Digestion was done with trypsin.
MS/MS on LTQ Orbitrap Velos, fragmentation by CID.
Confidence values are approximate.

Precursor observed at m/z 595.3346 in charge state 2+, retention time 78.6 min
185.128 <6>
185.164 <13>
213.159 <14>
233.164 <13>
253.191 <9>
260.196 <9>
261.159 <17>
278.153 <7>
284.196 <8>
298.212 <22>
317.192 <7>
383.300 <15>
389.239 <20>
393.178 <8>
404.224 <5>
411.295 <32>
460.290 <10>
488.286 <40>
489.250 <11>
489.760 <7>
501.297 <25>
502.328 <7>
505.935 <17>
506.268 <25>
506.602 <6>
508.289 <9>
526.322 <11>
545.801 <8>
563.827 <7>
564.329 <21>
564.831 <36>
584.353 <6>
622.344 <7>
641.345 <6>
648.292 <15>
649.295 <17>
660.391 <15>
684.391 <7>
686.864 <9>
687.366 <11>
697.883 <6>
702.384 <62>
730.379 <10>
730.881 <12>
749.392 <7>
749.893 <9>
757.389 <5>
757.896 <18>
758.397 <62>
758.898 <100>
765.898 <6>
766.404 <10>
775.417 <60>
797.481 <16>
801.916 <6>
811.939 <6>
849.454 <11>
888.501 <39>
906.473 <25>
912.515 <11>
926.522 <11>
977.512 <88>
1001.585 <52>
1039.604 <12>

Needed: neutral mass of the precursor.
The expression (m/z − 1.00728) × 2 evaluates to 1188.655 Da.

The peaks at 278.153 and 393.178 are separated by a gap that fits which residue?
The residue mass of aspartate (D) is 115.027, which matches the gap of 115.025.

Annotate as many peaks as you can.
278.153: y2 +MK | 393.178: y3 +D | 702.384: y6 +PIV | 849.454: y7 +F | 906.473: y8 +G | 977.512: y9 +A | 545.801: y10++ +L | 213.159: b2 +VL | 284.196: b3 +A | 488.286: b5 +GF | 912.515: b9 | 185.164: a2 | 460.290: a5

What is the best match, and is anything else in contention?
VLAGFPIVDMK
Confidence: 0.99
Not ruled out: -

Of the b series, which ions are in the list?
b2, b3, b5 and b9.

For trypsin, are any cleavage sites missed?
It has none.

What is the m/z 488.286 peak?
What appears at m/z 488.286 is b5, namely the first 5 residues (VLAGF), charge 1+.

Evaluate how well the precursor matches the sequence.
By calculation the m/z is 595.3361, which means an error of -2.5 ppm.